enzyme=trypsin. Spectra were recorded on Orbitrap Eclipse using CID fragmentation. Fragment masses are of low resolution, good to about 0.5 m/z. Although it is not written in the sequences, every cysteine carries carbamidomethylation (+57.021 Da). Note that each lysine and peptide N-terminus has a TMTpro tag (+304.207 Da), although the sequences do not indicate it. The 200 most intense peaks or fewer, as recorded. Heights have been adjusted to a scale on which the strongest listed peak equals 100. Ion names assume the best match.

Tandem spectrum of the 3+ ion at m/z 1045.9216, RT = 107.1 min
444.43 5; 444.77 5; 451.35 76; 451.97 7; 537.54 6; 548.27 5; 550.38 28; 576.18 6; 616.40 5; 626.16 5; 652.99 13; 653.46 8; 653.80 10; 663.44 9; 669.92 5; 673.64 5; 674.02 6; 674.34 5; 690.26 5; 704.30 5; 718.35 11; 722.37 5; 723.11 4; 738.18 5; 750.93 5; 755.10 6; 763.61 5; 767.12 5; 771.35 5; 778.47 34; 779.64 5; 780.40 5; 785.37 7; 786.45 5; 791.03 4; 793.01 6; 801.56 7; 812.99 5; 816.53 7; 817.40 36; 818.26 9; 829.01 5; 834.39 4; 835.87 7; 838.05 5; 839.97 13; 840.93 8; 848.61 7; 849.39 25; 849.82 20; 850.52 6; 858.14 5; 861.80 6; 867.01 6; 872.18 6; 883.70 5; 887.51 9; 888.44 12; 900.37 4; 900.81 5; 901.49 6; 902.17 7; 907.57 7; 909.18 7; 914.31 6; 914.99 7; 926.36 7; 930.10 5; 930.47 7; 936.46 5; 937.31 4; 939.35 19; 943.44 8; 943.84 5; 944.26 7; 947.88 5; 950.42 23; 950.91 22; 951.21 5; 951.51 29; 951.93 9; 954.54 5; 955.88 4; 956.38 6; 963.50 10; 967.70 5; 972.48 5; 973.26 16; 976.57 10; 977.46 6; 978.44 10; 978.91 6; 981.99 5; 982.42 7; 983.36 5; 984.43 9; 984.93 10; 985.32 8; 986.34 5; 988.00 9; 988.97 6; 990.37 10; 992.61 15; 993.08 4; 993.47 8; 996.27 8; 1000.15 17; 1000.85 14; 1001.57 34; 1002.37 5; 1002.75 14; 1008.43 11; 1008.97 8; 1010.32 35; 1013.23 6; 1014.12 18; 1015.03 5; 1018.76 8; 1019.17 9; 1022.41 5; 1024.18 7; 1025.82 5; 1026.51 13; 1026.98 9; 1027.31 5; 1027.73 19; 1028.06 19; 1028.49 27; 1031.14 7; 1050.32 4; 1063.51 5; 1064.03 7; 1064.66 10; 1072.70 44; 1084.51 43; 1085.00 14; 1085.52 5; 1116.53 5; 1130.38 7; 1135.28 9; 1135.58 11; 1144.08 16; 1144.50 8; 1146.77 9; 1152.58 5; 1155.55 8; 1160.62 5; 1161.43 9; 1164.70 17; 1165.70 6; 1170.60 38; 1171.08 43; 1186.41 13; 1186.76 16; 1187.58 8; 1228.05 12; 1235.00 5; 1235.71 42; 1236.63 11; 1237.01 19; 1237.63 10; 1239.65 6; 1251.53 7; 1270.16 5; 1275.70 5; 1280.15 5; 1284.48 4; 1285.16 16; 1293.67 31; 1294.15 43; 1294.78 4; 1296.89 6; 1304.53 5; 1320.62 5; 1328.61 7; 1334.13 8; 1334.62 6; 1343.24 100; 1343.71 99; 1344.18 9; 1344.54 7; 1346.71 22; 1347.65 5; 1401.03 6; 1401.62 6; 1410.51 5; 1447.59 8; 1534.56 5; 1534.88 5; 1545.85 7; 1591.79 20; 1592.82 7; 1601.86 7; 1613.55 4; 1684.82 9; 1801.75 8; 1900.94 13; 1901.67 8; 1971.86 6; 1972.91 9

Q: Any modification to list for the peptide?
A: No reportable modification.

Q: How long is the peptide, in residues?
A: It contains 26 residues.

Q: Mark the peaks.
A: y1 (451.35), y2 (550.38), y3 (663.44), b5 (718.35), y4 (778.47), y4 13C (779.64), y13 2+ (801.56), b6 (817.40), b6 13C (818.26), y5 (849.39), b7 (888.44), y6 (950.42), b17 2+ (950.91), b8 (1001.57), b19-H2O 2+ (1028.06), b9 (1072.70), b20-H2O 2+ (1084.51), b21-H2O 2+ (1135.28), b21 2+ (1144.08), y8-H2O (1146.77), y8 (1164.70), y8 13C (1165.70), b22-H2O 2+ (1170.60), b10 (1186.76), b10 13C (1187.58), y9 (1235.71), y9 13C (1236.63), b24 2+ (1294.15), b25 2+ (1343.24), b11 (1346.71), b11 13C (1347.65), b14 (1591.79), b14 13C (1592.82), b17 (1900.94)

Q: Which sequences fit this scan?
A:
  DGVAAVALANCTSGPLVATLTADLVK (0.99)

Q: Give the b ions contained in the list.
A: b5, b6, b7, b8, b9, b10, b11, b14, b17, b21, b24 and b25.

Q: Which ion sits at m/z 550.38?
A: mz=550.38; ion=y2; description=the last 2 residues (VK), charge 1+

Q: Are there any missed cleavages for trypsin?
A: Zero missed sites.

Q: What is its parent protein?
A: Beta-lactamase (KY5_4029c, A0A291QC29), residues 309 to 334.